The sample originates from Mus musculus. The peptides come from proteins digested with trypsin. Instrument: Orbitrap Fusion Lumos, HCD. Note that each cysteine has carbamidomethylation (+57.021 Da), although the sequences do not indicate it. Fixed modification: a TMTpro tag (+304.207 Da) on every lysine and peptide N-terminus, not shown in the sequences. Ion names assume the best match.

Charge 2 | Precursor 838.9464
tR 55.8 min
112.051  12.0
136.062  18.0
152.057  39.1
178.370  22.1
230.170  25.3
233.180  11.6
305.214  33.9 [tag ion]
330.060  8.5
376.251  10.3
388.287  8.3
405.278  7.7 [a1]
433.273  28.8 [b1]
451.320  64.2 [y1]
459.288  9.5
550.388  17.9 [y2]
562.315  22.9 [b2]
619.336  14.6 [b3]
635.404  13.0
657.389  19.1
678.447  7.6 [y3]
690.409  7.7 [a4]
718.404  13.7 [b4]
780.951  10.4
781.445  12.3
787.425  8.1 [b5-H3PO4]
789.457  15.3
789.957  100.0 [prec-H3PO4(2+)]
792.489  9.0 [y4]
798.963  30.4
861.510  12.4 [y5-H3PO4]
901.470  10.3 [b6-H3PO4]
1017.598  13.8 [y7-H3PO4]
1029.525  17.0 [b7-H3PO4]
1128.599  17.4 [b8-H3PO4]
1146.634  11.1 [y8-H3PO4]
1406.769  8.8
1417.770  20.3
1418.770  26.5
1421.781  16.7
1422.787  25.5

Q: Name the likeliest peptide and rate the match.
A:
  QEGVS[+79.9663]NQVK, probability 99%